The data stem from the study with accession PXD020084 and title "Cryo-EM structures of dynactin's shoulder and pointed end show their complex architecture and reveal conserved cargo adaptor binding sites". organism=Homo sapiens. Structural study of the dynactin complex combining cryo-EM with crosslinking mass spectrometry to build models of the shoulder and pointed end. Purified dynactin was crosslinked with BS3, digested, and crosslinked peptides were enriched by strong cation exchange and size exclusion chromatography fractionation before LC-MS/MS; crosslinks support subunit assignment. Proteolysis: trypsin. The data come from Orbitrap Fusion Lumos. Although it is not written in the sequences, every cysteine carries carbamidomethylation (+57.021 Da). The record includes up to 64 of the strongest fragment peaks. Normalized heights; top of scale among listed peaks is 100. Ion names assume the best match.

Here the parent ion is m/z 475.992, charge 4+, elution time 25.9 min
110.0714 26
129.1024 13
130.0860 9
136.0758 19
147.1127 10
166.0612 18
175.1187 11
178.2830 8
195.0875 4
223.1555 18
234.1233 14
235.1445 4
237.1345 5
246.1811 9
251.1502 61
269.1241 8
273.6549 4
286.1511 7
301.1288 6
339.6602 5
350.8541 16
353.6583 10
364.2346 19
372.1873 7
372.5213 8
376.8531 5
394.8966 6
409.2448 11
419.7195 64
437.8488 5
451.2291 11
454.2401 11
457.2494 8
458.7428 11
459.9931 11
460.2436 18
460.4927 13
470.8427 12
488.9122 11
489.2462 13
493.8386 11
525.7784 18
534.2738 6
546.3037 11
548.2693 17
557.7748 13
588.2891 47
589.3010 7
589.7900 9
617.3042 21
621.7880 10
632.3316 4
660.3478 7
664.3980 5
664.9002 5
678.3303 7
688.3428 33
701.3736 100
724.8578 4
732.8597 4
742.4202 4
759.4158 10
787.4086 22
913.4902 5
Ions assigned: 147.1127 = y1 +K | 246.1811 = y2 +V | 409.2448 = y3 +Y | 546.3037 = y4 +H | 273.6549 = y4++ | 489.2462 = y8++ | 557.7748 = y9++ +H | 372.1873 = y9+++ | 286.1511 = b2 +ER | 454.2401 = b4 +PA | 617.3042 = b5 +Y | 688.3428 = b6 +A | 787.4086 = b7 +V | 548.2693 = b10++ +HGN | 621.7880 = b11++ +M[+15.9949] | 678.3303 = b12++ +L | 129.1024 = y1-H2O | 130.0860 = y1-NH3 | 742.4202 = y6-CH4SO | 913.4902 = y8-CH4SO | 457.2494 = y8-CH4SO++ | 525.7784 = y9-CH4SO++ | 269.1241 = b2-NH3 | 660.3478 = a6 | 759.4158 = a7 | 459.9931 = prec-CH4SO++++ | 110.0714 = imm H | 136.0758 = imm Y | 372.5213 = y9+++ isotope | 460.2436 = prec-CH4SO++++ isotope | 460.4927 = prec-CH4SO++++ 2nd isotope
Interpretation: ERPAYAVHGNM[+15.9949]LHYVK, confident, 99%
Formula: C85H129N25O23S
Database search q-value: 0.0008
Organism: Homo sapiens
Neutral mass: 1899.939 Da
Order taken from the database: E1-R2, P3-A4, G9-N10